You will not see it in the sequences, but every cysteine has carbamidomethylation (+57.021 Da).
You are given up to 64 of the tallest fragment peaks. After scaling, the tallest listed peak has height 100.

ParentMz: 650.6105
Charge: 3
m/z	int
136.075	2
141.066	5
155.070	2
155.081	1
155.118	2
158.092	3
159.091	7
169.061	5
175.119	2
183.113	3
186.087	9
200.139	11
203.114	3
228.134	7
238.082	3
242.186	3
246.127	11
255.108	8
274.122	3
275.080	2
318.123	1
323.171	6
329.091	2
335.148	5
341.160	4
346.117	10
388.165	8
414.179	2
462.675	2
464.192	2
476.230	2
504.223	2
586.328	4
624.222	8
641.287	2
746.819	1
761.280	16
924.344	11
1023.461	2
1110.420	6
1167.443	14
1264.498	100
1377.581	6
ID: ANCINLPGWYHCECR, probability 99%
Mods: only the fixed ones; Chemical formula: C82H120N26O24S3; Theoretical neutral mass: 1948.8131 Da; Organism: Homo sapiens; Observed mass: 1948.810 Da; Order not fixed by the main ion series: A1-N2, I4-N5
Peak identities: 136.075 imm(Y), 155.081 internal-PG, 158.092 a(2), 159.091 imm(W), 169.061 b(2)-NH3, 175.119 y(1), 186.087 b(2), 200.139 internal-IN-CO, 228.134 internal-IN, 246.127 internal-CI-CO, 274.122 internal-CI, 275.080 internal-NC, 318.123 a(3), 329.091 b(3)-NH3, 335.148 y(2), 341.160 internal-PGW, 346.117 b(3), 388.165 internal-NCI, 462.675 y(6)²⁺, 464.192 y(3), 504.223 internal-PGWY, 624.222 y(4), 761.280 y(5), 924.344 y(6), 1110.420 y(7), 1167.443 y(8), 1264.498 y(9), 1377.581 y(10)

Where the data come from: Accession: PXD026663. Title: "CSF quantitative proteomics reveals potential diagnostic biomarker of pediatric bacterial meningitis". The sample was prepared from Homo sapiens. Label-free proteomics of cerebrospinal fluid from children with bacterial meningitis, viral meningitis and non-infected hospital controls. The aim is to find proteins that distinguish bacterial meningitis from the other groups as diagnostic biomarkers. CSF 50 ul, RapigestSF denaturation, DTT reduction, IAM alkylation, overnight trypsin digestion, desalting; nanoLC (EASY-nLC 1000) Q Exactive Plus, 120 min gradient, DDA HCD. The sample: material: cerebrospinal fluid. Proteins were proteolysed with trypsin. The software merged each recognised isotope cluster into one peak at charge 1.